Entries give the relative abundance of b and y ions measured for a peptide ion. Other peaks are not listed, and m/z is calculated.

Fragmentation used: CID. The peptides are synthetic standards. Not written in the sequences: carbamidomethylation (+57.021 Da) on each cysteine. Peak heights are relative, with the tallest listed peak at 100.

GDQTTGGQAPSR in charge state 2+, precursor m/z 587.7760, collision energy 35
    175.119, 6 (y1)
    301.114, 9 (b3)
    308.164, 2 (y6^2)
    336.675, 3 (y7^2)
    359.204, 96 (y3)
    402.162, 28 (b4)
    430.241, 63 (y4)
    501.752, 33 (y10^2)
    503.210, 27 (b5)
    558.299, 30 (y5)
    559.265, 11 (y11^2)
    560.231, 25 (b6)
    615.321, 38 (y6)
    672.342, 100 (y7)
    745.311, 25 (b8)
    773.390, 44 (y8)
    816.348, 67 (b9)
    874.438, 37 (y9)
    913.401, 2 (b10)
    1000.433, 13 (b11)

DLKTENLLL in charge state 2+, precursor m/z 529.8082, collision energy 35
    229.118, 4 (b2)
    245.186, 8 (y2)
    294.155, 1 (b5^2)
    351.177, 1 (b6^2)
    357.213, 6 (b3)
    358.270, 3 (y3)
    407.719, 15 (b7^2)
    458.261, 2 (b4)
    464.261, 100 (b8^2)
    472.295, 3 (y8^2)
    472.313, 3 (y4)
    587.304, 4 (b5)
    601.356, 1 (y5)
    701.346, 5 (b6)
    702.403, 7 (y6)
    814.430, 50 (b7)
    830.498, 10 (y7)
    927.515, 22 (b8)
    943.582, 1 (y8)

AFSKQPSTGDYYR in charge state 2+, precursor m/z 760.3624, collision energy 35
    219.113, 1 (b2)
    306.145, 1 (b3)
    330.179, 1 (b6^2)
    338.182, 1 (y2)
    424.219, 1 (b8^2)
    431.190, 1 (y7^2)
    434.240, 5 (b4)
    479.717, 1 (y8^2)
    501.246, 9 (y3)
    510.243, 1 (b10^2)
    562.298, 32 (b5)
    591.775, 1 (b11^2)
    607.794, 5 (y10^2)
    616.273, 1 (y4)
    651.310, 10 (y11^2)
    659.351, 1 (b6)
    673.294, 3 (y5)
    673.307, 3 (b12^2)
    724.844, 2 (y12^2)
    746.383, 1 (b7)
    774.342, 2 (y6)
    847.431, 1 (b8)
    861.374, 3 (y7)
    904.452, 1 (b9)
    958.427, 100 (y8)
    1019.479, 6 (b10)
    1086.485, 22 (y9)
    1182.543, 1 (b11)
    1214.580, 1 (y10)
    1301.612, 1 (y11)
    1345.606, 1 (b12)
    1448.680, 1 (y12)

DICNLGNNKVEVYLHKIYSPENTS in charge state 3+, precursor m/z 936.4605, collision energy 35
    321.140, 3 (y3)
    389.149, 5 (b3)
    450.183, 3 (y4)
    503.192, 5 (b4)
    515.243, 3 (b9^2)
    547.236, 25 (y5)
    588.288, 9 (y10^2)
    616.276, 17 (b5)
    629.298, 9 (b11^2)
    634.268, 20 (y6)
    673.297, 9 (b6)
    678.832, 7 (b12^2)
    726.362, 8 (y12^2)
    760.364, 19 (b13^2)
    787.340, 19 (b7)
    797.331, 17 (y7)
    816.906, 9 (b14^2)
    840.417, 24 (y14^2)
    885.436, 28 (b15^2)
    889.952, 37 (y15^2)
    910.415, 32 (y8)
    949.483, 22 (b16^2)
    1006.025, 28 (b17^2)
    1029.478, 12 (b9)
    1038.510, 19 (y9)
    1087.557, 75 (b18^2)
    1096.553, 38 (y19^2)
    1128.547, 11 (b10)
    1131.073, 100 (b19^2)
    1153.095, 15 (y20^2)
    1175.569, 25 (y10)
    1179.599, 8 (b20^2)
    1210.116, 8 (y21^2)
    1244.120, 46 (b21^2)
    1257.589, 7 (b11)
    1288.653, 7 (y11)
    1290.132, 13 (y22^2)
    1301.142, 10 (b22^2)
    1346.674, 5 (y23^2)
    1351.666, 4 (b23^2)
    1356.658, 7 (b12)
    1451.717, 3 (y12)
    1519.721, 2 (b13)
    1550.785, 2 (y13)
    1632.805, 5 (b14)
    1679.828, 1 (y14)
    1769.864, 1 (b15)
    1897.959, 1 (b16)